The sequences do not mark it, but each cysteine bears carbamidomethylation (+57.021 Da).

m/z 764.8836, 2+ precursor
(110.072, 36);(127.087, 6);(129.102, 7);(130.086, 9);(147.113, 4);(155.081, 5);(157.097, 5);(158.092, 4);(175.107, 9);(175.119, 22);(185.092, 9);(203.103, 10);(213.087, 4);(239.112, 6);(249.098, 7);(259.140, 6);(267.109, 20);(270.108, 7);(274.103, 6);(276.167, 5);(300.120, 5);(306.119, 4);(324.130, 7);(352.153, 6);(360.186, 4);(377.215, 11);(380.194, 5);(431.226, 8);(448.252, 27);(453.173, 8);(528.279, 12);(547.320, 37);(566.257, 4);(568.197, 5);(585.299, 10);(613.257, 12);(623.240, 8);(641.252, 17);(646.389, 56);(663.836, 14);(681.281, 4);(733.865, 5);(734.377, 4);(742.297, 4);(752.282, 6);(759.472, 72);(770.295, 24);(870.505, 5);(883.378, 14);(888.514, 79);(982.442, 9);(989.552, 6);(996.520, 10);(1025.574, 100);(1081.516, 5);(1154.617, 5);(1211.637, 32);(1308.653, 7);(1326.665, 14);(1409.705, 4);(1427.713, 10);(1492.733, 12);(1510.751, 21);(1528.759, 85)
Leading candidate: TTDGEHEIVVATTR
Confidence: 99%
Mods: none; Precursor mass error: -0.2 ppm; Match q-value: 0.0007; Precursor neutral mass: 1527.753 Da; Order not fixed by the main ion series: none
Fragment assignments:
1025.574	y9
1528.759	precursor
888.514	y8
759.472	y7
646.389	y6
547.320	y5
110.072	immonium H
1211.637	y11
448.252	y4
770.295	b7
175.119	y1
267.109	internal EH
641.252	b6
1326.665	y12
663.836	y12^2+
883.378	b8
613.257	a6
377.215	y3
203.103	b2
1427.713	y13
982.442	b9
185.092	b2-18
175.107	a2
453.173	internal GEHE
623.240	b6-18
431.226	y4-17
324.130	internal GEH
1308.653	y12-18
249.098	internal EH-18
239.112	internal EH-28
259.140	y2-17
274.103	internal TDG
752.282	b7-18
276.167	y2
1081.516	b10
870.505	y8-18
300.120	b3-18
1154.617	y10
380.194	internal HEI
1409.705	y13-18
158.092	y1-17
742.297	a7
360.186	y3-17
306.119	internal GEH-18

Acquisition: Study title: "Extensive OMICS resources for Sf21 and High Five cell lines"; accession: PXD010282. The study covers Spodoptera frugiperda and Trichoplusia ni. Proteins were digested with trypsin. Fragment peaks have been charge-reduced to 1+ wherever their charge could be determined.